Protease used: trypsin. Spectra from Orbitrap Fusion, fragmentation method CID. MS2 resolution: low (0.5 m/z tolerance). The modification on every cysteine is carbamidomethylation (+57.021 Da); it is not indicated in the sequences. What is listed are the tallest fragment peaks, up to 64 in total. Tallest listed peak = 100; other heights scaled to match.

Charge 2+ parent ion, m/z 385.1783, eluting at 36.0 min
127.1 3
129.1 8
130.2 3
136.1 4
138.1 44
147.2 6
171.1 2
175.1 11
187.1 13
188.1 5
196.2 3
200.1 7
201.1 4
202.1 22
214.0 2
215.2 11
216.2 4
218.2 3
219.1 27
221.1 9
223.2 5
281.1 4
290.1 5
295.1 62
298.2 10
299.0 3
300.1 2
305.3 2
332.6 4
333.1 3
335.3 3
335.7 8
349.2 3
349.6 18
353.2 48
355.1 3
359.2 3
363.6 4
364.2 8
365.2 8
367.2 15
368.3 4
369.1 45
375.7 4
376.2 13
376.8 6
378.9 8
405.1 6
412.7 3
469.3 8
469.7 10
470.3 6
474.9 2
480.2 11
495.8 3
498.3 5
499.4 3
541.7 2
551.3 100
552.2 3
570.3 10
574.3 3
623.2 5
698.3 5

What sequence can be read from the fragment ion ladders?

The precursor ion (m/z 385.1783, charge 2+) has a neutral mass of 768.342 Da.

y ions in order from the C-terminus, measured from water plus a proton (19.018):
y1 147.2: +128.2 = K/Q
y2 218.2: +71.0 = A
y3 365.2: +147.0 = F
y4 480.2: +115.0 = D
y5 551.3: +71.1 = A
y6 698.3: +147.0 = tentatively F, or M(+15.99)
Last y ion to whole peptide (MH+): 71.0 = A

b-ion ladder, read starting at the N-terminus, from a single proton (1.007):
b2 219.1: +218.1 = tentatively A + F, or A + M(+15.99), or M + S, order unknown
b3 290.1: +71.0 = A
b4 405.1: +115.0 = D
b6 623.2: +218.1 = tentatively A + F, or A + M(+15.99), or M + S, order unknown
Taking water and the last b ion from MH+ leaves 128.1 = K/Q

These steps get as far as A{147.0}ADFA(K/Q), leaving the gaps open.

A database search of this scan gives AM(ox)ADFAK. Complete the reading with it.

147.0 = M(ox) (calculated 147.035)
Its calculated mass is 768.348 Da, and the precursor gives 768.342.

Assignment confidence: 99%
Ion assignments: [(129.1, "y1-H2O"), (147.2, "y1"), (200.1, "y2-H2O"), (218.2, "y2"), (219.1, "b2"), (290.1, "b3"), (349.6, "y6 2+"), (365.2, "y3"), (376.2, "precursor-H2O 2+"), (405.1, "b4"), (480.2, "y4"), (551.3, "y5"), (623.2, "b6"), (698.3, "y6")]